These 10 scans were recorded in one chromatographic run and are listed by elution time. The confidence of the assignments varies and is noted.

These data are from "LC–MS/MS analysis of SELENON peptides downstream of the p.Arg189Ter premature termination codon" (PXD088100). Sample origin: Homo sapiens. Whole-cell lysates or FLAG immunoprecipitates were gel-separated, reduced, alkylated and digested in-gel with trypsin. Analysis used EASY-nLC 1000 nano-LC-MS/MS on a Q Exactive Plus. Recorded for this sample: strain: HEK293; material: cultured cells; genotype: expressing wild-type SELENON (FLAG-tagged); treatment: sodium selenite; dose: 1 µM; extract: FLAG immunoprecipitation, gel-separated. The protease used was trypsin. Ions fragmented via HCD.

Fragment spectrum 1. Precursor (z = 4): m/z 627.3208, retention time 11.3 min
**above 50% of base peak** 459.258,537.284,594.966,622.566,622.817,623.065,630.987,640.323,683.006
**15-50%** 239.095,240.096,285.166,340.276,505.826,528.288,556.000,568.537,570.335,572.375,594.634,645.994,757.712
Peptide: no reliable match

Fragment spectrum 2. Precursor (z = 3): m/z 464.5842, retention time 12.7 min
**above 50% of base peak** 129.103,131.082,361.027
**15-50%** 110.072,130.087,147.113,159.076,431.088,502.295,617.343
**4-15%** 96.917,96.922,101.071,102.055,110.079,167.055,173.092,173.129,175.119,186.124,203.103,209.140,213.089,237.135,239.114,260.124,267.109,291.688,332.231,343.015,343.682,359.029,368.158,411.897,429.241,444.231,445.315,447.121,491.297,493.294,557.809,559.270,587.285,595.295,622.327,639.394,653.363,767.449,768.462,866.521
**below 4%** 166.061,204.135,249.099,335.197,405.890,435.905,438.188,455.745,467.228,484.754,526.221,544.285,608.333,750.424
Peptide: SATEHVQGHLGKK
Certainty: very high, 99%
Other candidates: none
Chemical formula: C59H98N20O19
Precursor error: -0.7 ppm
Backbone bonds with an ion: 11 of 12
Protein's organism: Homo sapiens
Fragment ions: 129.103 is y1-H2O+ | 131.082 is a2+ | 110.072 is Imm-H | 159.076 is b2+ | 502.295 is y9++ | 617.343 is y11++ | 147.113 is y1+ | 130.087 is y1-NH3+ | 368.158 is internal TEH | 237.135 is internal HV | 767.449 is y7+ | 186.124 is internal GK | 866.521 is y8+ | 445.315 is y4+ | 332.231 is y3+ | 209.140 is internal HV-CO | 102.055 is Imm-E | 267.109 is internal EH | 557.809 is y10-H2O++ | 411.897 is y11+++ | 173.092 is internal AT | 239.114 is internal EH-CO | 639.394 is y6+ | 101.071 is Imm-Q | 260.124 is b3+ | 559.270 is b11++ | 291.688 is y5++ | 249.099 is internal EH-H2O | 467.228 is internal TEHV | 750.424 is y7-NH3+ | 608.333 is y11-H2O++ | 526.221 is b5+

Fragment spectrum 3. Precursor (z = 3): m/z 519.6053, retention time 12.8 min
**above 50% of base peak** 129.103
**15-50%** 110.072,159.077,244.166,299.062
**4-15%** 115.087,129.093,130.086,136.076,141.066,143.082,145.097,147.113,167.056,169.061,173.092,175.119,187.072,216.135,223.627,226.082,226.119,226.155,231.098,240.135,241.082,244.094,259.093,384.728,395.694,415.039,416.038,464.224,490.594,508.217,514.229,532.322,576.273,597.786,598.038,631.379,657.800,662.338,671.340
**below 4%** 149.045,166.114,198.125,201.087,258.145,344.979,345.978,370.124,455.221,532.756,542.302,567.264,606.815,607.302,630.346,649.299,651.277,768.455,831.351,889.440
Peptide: SKEEESVHVTQRK
Certainty: very high, 99%
Other candidates: none
Chemical formula: C64H109N21O24
Precursor error: -0.9 ppm
Backbone bonds with an ion: 8 of 12
Protein's organism: Homo sapiens
Fragment ions: 129.103 is y1-H2O+ | 110.072 is Imm-H | 671.340 is y11++ | 532.322 is y4+ | 662.338 is y11-H2O++ | 147.113 is y1+ | 631.379 is y5+ | 216.135 is b2+ | 130.086 is y1-NH3+ | 173.092 is b3++ | 384.728 is y6++ | 490.594 is y12+++ | 768.455 is y6+ | 606.815 is y10++ | 542.302 is y9++ | 198.125 is b2-H2O+

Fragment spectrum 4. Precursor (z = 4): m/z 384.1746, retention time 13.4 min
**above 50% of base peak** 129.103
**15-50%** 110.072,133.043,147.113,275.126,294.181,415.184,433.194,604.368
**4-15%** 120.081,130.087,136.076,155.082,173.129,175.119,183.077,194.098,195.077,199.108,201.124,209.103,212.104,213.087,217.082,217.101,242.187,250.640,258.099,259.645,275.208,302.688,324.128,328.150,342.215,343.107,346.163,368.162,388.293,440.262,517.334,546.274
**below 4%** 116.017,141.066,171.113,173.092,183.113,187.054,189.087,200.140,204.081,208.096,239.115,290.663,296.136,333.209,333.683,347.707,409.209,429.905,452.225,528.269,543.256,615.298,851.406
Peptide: EAC[Carbamidomethyl]ANENAHKDFK
Certainty: high, 90%
Other candidates: none
Chemical formula: C63H96N20O23S
Precursor error: +1.0 ppm
Backbone bonds with an ion: 3 of 12
Protein's organism: Homo sapiens
Fragment ions: 129.103 is y1-H2O+ | 110.072 is Imm-H | 133.043 is Imm-C(cam) | 147.113 is y1+ | 294.181 is y2+ | 130.087 is y1-NH3+ | 343.107 is b3-H2O+ | 120.081 is Imm-F | 183.077 is b2-H2O+ | 409.209 is y3+ | 173.092 is a2+ | 543.256 is y9-NH3++

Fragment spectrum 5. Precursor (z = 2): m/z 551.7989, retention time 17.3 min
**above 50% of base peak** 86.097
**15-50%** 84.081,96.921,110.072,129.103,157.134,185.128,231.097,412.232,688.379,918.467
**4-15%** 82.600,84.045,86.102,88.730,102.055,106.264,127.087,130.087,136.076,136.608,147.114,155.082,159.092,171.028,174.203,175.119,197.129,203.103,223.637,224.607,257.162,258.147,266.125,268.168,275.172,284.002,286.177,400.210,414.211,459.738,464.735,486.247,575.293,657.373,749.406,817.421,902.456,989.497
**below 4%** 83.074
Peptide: LATELYHQK
Certainty: very high, 99%
Other candidates: none
Chemical formula: C50H79N13O15
Precursor error: +1.3 ppm
Backbone bonds with an ion: 8 of 8
Protein's organism: Homo sapiens
Fragment ions: 86.097 is Imm-L/I | 157.134 is a2+ | 185.128 is b2+ | 918.467 is y7+ | 412.232 is y3+ | 84.081 is Imm-K-NH3 | 129.103 is y1-H2O+ | 688.379 is y5+ | 231.097 is internal TE | 110.072 is Imm-H | 203.103 is internal TE-CO | 989.497 is y8+ | 817.421 is y6+ | 275.172 is y2+ | 575.293 is y4+ | 147.114 is y1+ | 84.045 is Imm-E-H2O | 266.125 is internal HQ | 102.055 is Imm-E | 486.247 is y8-H2O++ | 286.177 is b3+ | 130.087 is y1-NH3+ | 258.147 is y2-NH3+ | 459.738 is y7++ | 136.076 is Imm-Y | 257.162 is y2-H2O+ | 414.211 is internal LYH | 400.210 is y6-H2O++ | 268.168 is b3-H2O+

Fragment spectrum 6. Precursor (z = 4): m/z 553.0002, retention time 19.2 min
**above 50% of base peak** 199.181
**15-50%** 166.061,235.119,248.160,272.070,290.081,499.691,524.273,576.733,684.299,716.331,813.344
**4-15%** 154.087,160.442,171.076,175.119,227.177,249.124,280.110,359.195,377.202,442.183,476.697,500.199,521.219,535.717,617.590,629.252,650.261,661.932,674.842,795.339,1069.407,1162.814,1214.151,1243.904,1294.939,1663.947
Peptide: none found

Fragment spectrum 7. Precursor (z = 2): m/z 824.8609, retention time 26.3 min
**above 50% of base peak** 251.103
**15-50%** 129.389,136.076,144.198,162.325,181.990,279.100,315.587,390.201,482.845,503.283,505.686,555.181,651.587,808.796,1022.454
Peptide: DYSNFDQEFLNEK
Certainty: high, 90%
Other candidates: none
Chemical formula: C73H101N17O27
Precursor error: +1.2 ppm
Backbone bonds with an ion: 3 of 12
Protein's organism: Homo sapiens
Fragment ions: 251.103 is a2+ | 136.076 is Imm-Y | 503.283 is y4+ | 279.100 is b2+ | 390.201 is y3+

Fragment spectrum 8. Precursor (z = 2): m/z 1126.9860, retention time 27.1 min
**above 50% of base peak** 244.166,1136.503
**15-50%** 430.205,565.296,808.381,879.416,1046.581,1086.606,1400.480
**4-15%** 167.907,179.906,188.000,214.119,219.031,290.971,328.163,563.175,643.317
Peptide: unidentified

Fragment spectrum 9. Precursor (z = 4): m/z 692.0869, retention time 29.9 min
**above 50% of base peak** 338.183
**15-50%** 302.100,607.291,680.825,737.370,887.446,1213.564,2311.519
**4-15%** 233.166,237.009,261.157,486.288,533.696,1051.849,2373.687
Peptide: FTLTQSEADADILFNFSHFKDYR
Certainty: low, 60%
Other candidates: something unlisted (low, 40%)
Fragment ions: 338.183 is y2+ | 737.370 is y11++ | 680.825 is y10++ | 1213.564 is y9+ | 607.291 is y9++ | 302.100 is internal DAD

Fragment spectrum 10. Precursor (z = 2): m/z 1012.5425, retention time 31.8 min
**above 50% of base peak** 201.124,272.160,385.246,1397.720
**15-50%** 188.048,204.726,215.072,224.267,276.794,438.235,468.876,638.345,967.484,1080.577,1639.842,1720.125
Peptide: SLAILESMVLNSQSLYQK
Certainty: high, 90%
Other candidates: none
Chemical formula: C89H150N22O29S
Precursor error: +2.2 ppm
Backbone bonds with an ion: 8 of 17
Protein's organism: Homo sapiens
Fragment ions: 272.160 is b3+ | 385.246 is b4+ | 201.124 is b2+ | 1397.720 is y12+ | 438.235 is y3+ | 967.484 is y8+ | 1639.842 is y14+ | 1080.577 is y9+ | 638.345 is y5+